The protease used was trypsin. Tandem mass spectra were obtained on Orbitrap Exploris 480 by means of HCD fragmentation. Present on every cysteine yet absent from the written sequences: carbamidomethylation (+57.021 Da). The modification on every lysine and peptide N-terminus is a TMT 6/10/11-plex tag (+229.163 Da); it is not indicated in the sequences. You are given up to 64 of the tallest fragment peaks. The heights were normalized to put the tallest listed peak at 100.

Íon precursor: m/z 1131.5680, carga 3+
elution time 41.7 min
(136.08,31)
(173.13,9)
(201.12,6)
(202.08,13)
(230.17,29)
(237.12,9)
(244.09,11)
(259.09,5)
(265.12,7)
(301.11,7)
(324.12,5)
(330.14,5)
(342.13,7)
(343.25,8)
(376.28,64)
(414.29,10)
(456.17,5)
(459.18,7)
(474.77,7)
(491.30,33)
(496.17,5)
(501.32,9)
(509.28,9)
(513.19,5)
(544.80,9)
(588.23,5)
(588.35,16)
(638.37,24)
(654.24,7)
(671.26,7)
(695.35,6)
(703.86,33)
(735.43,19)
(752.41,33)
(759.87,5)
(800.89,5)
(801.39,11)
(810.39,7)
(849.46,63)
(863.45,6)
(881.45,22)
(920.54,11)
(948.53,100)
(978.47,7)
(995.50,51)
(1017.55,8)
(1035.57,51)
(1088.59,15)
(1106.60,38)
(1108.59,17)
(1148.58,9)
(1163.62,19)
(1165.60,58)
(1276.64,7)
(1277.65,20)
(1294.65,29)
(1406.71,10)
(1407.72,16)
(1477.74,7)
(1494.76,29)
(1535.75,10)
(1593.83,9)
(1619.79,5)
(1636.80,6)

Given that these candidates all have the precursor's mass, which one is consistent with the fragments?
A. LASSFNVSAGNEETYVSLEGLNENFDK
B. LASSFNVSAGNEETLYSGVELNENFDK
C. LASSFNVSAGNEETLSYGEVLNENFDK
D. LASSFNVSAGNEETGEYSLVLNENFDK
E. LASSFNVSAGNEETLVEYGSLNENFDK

A: LASSFNVSAGNEETYVSLEGLNENFDK. b and y ions with a match: 25 for A, 21 for B, 21 for C, 21 for D and 21 for E.

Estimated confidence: very strong, 99%
Marked peaks:
ion	m/z
immonium Y	136.08
SL-CO internal	173.13
SL internal	201.12
cleaved tag	230.17
TY-CO internal	237.12
NE internal	244.09
EE internal	259.09
TY internal	265.12
GNE internal	301.11
SAGN internal	330.14
b1	343.25
y1	376.28
b2	414.29
y2	491.30
b3	501.32
b4	588.35
y3	638.37
b5	735.43
y4	752.41
b6	849.46
y5-H2O	863.45
y5	881.45
a7	920.54
b7	948.53
y6-NH3	978.47
y6	995.50
b8-H2O	1017.55
b8	1035.57
b9-H2O	1088.59
b9	1106.60
y7	1108.59
y8-NH3	1148.58
b10	1163.62
y8	1165.60
y9-H2O	1276.64
y9	1294.65
b12	1406.71
y10	1407.72
y11-NH3	1477.74
y11	1494.76
b13	1535.75
y12	1593.83
b14	1636.80